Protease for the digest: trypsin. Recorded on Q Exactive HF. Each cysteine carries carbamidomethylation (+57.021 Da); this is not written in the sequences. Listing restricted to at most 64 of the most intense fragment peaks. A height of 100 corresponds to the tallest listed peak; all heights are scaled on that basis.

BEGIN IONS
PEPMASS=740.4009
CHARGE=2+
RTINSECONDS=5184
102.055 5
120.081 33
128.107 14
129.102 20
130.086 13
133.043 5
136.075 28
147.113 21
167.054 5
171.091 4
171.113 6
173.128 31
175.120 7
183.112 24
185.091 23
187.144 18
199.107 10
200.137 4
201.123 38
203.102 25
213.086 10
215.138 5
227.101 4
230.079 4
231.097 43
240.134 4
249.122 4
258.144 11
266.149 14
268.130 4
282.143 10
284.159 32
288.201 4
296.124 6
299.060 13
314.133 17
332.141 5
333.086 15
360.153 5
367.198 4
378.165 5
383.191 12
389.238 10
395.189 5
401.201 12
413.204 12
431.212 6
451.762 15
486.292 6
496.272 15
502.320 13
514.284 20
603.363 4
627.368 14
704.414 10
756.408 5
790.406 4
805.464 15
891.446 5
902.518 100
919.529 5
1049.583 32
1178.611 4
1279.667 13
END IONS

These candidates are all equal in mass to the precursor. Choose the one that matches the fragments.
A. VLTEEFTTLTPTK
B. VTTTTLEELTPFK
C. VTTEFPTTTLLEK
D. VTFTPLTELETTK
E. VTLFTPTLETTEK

C = VTTEFPTTTLLEK. b and y ions matched in the spectrum: 1 for A, 4 for B, 12 for C, 3 for D and 3 for E.

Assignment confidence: 99%
Ions assigned:
| m/z | ion |
|---|---|
| 902.518 | y8 |
| 231.097 | internal TE |
| 201.123 | b2 |
| 120.081 | immonium F |
| 1049.583 | y9 |
| 284.159 | b3-H2O |
| 173.128 | a2 |
| 203.102 | internal TT |
| 183.112 | b2-H2O |
| 185.091 | internal TT-H2O |
| 147.113 | y1 |
| 129.102 | y1-H2O |
| 514.284 | internal PTTTL |
| 187.144 | internal TL-CO |
| 314.133 | internal TTE-H2O |
| 451.762 | y8²⁺ |
| 805.464 | y7 |
| 627.368 | internal PTTTLL |
| 130.086 | y1-NH3 |
| 1279.667 | y11 |
| 502.320 | y4 |
| 413.204 | b4-H2O |
| 401.201 | internal PTTT |
| 258.144 | y2-H2O |
| 199.107 | internal PT |
| 213.086 | internal TE-H2O |
| 704.414 | y6 |
| 389.238 | y3 |
| 171.113 | internal PT-CO |
| 431.212 | b4 |
| 378.165 | internal TEF |
| 332.141 | internal TTE |
| 102.055 | immonium E |
| 360.153 | internal TEF-H2O |
| 215.138 | internal TL |
| 603.363 | y5 |